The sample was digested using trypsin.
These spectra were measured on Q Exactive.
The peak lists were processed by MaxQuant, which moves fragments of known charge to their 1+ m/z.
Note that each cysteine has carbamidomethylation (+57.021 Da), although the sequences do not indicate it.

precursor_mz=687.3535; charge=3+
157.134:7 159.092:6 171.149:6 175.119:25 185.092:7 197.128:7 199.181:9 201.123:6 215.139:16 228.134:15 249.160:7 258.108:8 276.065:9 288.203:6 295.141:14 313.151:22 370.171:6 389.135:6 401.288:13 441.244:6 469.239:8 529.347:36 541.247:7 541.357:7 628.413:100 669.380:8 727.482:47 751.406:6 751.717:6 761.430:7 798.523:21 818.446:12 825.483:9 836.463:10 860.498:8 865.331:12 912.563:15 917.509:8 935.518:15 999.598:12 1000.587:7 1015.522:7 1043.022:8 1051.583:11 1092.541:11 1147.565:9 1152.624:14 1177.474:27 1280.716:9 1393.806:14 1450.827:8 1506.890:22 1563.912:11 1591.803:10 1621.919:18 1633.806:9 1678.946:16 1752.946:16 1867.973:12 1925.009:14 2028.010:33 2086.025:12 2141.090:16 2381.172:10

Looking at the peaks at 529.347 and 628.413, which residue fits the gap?
The separation is 99.066, consistent with valine (V) at residue mass 99.068.

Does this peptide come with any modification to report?
No, none.

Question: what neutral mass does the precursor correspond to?
2059.039 Da, found by subtracting 1.00728 from the m/z and multiplying the difference by 3.

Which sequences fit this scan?
GVPSQPMCGFSNAVVQILR
P(correct): 0.99

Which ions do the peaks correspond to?
mz,ion
175.119,y1
288.203,y2
295.141,internal-PSQ-H2O
313.151,internal-PSQ
401.288,y3
441.244,a5
469.239,b5
529.347,y4
541.247,internal-PSQPM
628.413,y5
727.482,y6
798.523,y7
912.563,y8
999.598,y9
1591.803,y14

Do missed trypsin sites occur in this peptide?
No, none.

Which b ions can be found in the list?
b5.

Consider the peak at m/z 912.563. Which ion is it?
m/z 912.563 represents y8, namely the last 8 residues (NAVVQILR), charge 1+.

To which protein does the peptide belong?
Glutaredoxin-related protein 5, mitochondrial (NEMVEDRAFT_v1g131043, A7STF1), residues 18 to 36.